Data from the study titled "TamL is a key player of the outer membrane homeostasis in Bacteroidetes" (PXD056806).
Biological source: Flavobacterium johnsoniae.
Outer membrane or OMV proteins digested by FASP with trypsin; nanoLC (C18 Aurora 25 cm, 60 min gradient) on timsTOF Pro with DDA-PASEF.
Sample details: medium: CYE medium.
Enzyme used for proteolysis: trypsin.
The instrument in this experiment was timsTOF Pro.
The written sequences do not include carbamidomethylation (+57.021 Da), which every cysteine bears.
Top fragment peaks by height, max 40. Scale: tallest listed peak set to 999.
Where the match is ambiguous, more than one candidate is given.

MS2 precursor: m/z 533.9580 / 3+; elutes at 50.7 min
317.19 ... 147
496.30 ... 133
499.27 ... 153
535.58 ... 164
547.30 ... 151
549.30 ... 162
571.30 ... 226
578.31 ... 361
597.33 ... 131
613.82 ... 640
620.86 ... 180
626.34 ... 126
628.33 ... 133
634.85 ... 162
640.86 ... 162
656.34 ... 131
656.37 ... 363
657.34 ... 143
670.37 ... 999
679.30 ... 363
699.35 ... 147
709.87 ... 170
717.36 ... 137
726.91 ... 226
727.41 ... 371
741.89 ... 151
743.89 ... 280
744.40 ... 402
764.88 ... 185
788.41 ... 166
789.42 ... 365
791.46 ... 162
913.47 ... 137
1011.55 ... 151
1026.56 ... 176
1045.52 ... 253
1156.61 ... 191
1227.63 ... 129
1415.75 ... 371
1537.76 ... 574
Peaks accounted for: b(9)++ 549.30, y(9)-NH3++ 571.30, b(10)-NH3++ 597.33, y(10)-H2O++ 634.85, b(11)++ 670.37, b(12)++ 726.91, y(12)++ 743.89, y(6)+ 788.41, y(8)+ 1045.52, y(11)+ 1415.75
Putative peptide: LAEKLEQERLELE (very high, 99%)
Chemical formula: C69H118N18O25
Theoretical neutral mass: 1598.8516 Da
Error: +0.4 ppm
Matched intensity: 30%
Cleavages seen: 7 of 12
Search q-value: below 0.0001
Measured neutral mass: 1598.852 Da